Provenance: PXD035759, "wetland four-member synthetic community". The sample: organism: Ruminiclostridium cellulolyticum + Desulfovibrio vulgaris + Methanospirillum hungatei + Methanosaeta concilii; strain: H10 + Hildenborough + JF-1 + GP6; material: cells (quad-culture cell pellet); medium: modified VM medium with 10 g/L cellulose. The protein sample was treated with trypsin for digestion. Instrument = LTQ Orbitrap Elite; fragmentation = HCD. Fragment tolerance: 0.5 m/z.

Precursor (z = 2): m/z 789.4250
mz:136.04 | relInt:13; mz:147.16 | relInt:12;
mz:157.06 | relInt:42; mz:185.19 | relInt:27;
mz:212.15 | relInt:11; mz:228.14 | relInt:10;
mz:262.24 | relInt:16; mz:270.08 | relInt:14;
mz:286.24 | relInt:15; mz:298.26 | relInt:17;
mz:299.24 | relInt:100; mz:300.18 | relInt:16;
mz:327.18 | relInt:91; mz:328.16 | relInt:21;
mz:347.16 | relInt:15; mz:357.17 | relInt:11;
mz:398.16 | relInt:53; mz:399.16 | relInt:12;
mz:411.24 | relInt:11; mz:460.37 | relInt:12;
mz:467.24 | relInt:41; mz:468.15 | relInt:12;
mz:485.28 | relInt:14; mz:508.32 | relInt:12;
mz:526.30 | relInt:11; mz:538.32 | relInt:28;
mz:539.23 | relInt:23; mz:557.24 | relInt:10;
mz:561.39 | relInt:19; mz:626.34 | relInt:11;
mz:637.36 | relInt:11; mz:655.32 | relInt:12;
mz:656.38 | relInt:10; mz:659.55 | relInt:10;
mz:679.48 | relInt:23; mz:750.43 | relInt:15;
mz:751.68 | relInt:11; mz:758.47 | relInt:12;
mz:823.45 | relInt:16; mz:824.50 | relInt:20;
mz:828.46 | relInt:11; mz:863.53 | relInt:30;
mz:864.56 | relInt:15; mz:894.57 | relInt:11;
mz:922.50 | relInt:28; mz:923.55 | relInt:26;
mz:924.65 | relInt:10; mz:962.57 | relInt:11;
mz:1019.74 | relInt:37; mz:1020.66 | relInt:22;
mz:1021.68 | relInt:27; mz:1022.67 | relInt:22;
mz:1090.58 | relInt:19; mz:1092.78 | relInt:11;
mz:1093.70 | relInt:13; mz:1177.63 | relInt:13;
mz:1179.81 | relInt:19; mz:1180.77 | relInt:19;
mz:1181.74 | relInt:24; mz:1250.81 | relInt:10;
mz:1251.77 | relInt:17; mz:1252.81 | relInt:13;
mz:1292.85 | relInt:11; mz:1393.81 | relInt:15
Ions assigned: 147.16 y1 +K, 262.24 y2 +D, 508.32 y4 +FV, 637.36 y5 +E, 750.43 y6 +L, 863.53 y7 +L, 962.57 y8 +V, 1019.74 y9 +G, 1090.58 y10 +A, 1177.63 y11 +S, 1292.85 y12 +D, 1393.81 y13 +T, 185.19 b2 +AL, 286.24 b3 +T, 828.46 b9, 157.06 a2, 460.37 a5, 864.56 y7 iso1, 1020.66 y9 iso1
Call: ALTDSAGVLLEFVDK
How sure: 0.99
Also possible: nothing close
Monoisotopic mass: 1576.8348 Da
Precursor error: +0.4 ppm
Bonds covered: 12 of 14
Taxon: Ruminiclostridium cellulolyticum
Termini: one end was not made by the enzyme